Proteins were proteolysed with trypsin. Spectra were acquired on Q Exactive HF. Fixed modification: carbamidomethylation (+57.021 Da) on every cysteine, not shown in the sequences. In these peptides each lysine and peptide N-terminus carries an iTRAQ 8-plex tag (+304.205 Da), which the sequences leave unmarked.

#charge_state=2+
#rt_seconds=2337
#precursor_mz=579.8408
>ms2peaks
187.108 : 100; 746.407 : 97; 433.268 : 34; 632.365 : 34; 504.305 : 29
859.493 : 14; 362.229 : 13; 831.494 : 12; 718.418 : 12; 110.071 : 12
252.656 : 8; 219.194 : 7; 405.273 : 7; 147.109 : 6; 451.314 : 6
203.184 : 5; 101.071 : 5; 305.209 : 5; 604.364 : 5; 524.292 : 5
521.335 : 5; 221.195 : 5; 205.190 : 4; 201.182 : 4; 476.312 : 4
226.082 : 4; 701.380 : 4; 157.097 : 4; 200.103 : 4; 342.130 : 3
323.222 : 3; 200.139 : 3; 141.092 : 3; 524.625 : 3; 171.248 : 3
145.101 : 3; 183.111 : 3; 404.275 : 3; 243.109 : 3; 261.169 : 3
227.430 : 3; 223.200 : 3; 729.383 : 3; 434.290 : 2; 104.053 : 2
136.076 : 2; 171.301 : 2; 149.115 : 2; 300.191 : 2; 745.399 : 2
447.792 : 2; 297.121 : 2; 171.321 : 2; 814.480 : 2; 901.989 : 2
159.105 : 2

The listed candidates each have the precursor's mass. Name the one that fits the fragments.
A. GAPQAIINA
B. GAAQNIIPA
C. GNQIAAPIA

Result: B, GAAQNIIPA. Totals of matched b and y ions: 2 for A, 8 for B and 3 for C.

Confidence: 0.99
Peaks accounted for: imm. Q 101.071, y2 187.108, internal-AQ 200.103, internal-QN 243.109, y3 300.191, intact tag 305.209, b1 362.229, a2 405.273, b2 433.268, a3 476.312, b3 504.305, b4 632.365, b5-NH3 729.383, b5 746.407, a6 831.494, b6 859.493